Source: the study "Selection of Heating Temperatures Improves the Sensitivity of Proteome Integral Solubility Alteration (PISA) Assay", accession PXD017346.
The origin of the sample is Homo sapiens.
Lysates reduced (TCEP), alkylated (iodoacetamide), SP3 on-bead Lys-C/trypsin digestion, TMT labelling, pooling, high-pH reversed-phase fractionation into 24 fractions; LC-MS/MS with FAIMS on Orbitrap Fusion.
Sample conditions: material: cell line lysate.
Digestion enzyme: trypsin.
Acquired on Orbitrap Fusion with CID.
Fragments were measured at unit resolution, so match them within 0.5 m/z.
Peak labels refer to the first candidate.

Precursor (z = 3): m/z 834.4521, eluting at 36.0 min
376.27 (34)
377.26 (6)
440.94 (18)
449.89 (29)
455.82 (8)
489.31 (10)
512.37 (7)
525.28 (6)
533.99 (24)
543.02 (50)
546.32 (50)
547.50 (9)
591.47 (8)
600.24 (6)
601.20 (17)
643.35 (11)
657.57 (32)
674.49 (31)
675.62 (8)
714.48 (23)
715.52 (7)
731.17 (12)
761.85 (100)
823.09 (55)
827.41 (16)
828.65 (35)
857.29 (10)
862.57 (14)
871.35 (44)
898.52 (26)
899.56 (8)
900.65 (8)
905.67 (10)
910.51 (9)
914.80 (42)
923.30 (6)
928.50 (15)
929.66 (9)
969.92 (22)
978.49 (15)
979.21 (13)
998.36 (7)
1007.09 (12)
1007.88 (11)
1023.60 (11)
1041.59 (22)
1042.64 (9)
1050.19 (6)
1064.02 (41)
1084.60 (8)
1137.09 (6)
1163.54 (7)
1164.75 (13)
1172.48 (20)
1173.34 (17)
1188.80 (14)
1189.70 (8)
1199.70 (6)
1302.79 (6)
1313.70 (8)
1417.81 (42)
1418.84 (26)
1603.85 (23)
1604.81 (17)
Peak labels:
546.32: y3
543.02: y8 2+
871.35: b13 2+
1417.81: b10
914.80: b14 2+
1064.02: b17 2+
828.65: precursor-H2O 3+
376.27: y1
657.57: y10 2+
674.49: y4
449.89: y6 2+
1418.84: b10 iso1
898.52: y6
714.48: b4
1603.85: b12
1041.59: b7
601.20: b3
1604.81: b12 iso1
827.41: b5
978.49: b15 2+
928.50: b6
1188.80: b8
731.17: y11 2+
1007.09: b16 2+
1023.60: b7-H2O
905.67: b14-H2O 2+
489.31: y2
547.50: y3 iso1
1042.64: b7 iso1
929.66: b6 iso1
910.51: b6-H2O
899.56: y6 iso1
1189.70: b8 iso1
1084.60: y8
675.62: y4 iso1
1313.70: y10
591.47: y9-H2O 2+
715.52: b4 iso1
1302.79: b9
600.24: y9 2+
377.26: y1 iso1
525.28: y12 3+
1199.70: y9
Peptide matches: {"(tmt)-EQNLITLFNDGEHSQGLK(tmt)": 0.99}
Modifications: a TMT 6/10/11-plex tag on the N-terminus and a TMT 6/10/11-plex tag on K18
Calculated monoisotopic mass: 2500.3327 Da
Precursor mass error: +0.7 ppm
Share of listed intensity explained: 68%
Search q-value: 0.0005
Source protein: Erythroid differentiation-related factor 1 (EDRF1, Q3B7T1)
Residues: 284-301
Neutral mass: 2500.334 Da
Stretches of unproven order: E1-N3, G11-E12